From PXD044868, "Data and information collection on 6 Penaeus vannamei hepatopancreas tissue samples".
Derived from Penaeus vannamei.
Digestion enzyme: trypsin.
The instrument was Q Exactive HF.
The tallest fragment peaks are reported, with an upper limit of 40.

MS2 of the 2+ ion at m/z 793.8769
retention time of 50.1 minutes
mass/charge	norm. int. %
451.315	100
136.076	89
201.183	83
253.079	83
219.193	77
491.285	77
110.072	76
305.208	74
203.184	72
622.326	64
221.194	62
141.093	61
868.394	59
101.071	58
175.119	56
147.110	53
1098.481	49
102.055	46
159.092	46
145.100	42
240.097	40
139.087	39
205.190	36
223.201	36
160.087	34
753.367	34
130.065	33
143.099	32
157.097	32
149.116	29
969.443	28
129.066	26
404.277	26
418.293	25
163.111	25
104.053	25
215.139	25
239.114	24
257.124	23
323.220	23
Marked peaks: [(491.285, "b1"), (622.326, "b2"), (753.367, "b3"), (868.394, "b4"), (969.443, "b5"), (1098.481, "b6"), (102.055, "y1-H2O"), (215.139, "y2-H2O"), (101.071, "immonium Q"), (104.053, "immonium M"), (159.092, "immonium W"), (305.208, "cleaved tag")]
Hits: {"[iTRAQ8plex]-WMMDTEQQLT": "99%"}
Modified residues: an iTRAQ 8-plex tag on the N-terminus
Calculated monoisotopic mass: 1585.7423 Da
Precursor mass error: -1.9 ppm
Protein: Aminopeptidase (C7M84_014558, A0A423ST31)
Protein's organism: Penaeus vannamei
Termini: one end was not made by the enzyme
Order taken from the database: Q7-T10